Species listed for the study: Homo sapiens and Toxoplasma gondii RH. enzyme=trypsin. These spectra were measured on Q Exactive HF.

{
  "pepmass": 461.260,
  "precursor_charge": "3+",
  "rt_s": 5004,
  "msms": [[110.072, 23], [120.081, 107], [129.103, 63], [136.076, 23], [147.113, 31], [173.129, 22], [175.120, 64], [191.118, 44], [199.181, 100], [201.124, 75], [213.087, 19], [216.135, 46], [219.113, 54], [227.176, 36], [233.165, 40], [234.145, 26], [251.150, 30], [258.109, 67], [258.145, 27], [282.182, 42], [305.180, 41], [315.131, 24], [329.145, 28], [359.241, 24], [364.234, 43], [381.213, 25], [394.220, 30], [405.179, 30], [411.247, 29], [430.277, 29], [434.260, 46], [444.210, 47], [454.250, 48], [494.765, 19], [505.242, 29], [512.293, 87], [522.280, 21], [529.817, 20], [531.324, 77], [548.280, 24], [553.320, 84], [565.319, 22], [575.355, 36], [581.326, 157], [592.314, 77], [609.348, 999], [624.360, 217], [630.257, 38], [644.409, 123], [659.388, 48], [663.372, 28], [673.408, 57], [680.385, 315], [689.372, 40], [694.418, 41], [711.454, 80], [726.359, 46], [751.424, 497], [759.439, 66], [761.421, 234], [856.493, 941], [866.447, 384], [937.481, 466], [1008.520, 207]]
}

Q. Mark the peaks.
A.
175.120 y1 +R
411.247 y3 +HV
512.293 y4 +T
609.348 y5 +P
305.180 y5++
680.385 y6 +A
751.424 y7 +A
866.447 y8 +D
937.481 y9 +A
1008.520 y10 +A
227.176 b2 +LL
394.220 y3-NH3
592.314 y5-NH3
199.181 a2
191.118 int FA-CO
219.113 int FA
258.109 int AAD
329.145 int AADA
405.179 int FAAD
110.072 H immonium
120.081 F immonium

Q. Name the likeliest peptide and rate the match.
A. LLFAADAAPTHVR
Match confidence: 99%